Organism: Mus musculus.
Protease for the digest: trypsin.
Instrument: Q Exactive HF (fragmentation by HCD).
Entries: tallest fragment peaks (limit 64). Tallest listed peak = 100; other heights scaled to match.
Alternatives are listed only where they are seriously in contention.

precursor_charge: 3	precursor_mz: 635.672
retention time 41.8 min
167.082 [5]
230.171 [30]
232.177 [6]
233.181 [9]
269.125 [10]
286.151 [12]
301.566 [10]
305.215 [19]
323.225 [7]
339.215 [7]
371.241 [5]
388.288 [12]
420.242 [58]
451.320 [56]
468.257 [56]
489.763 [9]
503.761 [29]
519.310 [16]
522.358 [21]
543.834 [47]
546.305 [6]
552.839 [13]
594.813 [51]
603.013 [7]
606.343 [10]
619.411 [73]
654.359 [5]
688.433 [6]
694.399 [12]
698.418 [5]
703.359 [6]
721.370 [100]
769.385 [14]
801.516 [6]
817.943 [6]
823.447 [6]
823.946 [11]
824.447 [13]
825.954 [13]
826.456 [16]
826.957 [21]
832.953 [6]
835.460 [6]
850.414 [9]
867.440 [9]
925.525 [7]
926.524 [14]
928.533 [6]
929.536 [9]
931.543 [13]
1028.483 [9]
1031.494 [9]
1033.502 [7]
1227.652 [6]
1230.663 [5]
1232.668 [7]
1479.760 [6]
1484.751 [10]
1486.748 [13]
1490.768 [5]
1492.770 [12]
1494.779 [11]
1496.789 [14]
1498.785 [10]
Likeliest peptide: (+304.21)-DVSDERLS(+79.97)PAK(+304.21) 99%
Mods: a TMTpro tag on the N-terminus, phosphorylation on S8 and a TMTpro tag on K11
Formula: C66[13C]14H136N17[15N]4O29P
Calculated monoisotopic mass: 1903.9902 Da
Explained intensity: 54%
Bonds covered: 9 of 10
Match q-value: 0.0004
Protein's organism: Mus musculus
Observed mass: 1903.994 Da
Fragment assignments: {"286.151": "internal ER", "305.215": "whole tag", "420.242": "b1", "451.320": "y1", "503.761": "b6²⁺", "519.310": "b2", "522.358": "y2", "543.834": "y7-H3PO4²⁺", "594.813": "b8-H3PO4²⁺", "603.013": "precursor-H3PO4³⁺", "606.343": "b3", "619.411": "y3", "688.433": "y4-H3PO4", "694.399": "y10-H3PO4²⁺", "703.359": "b4-H2O", "721.370": "b4", "769.385": "y4-NH3", "801.516": "y5-H3PO4", "850.414": "b5"}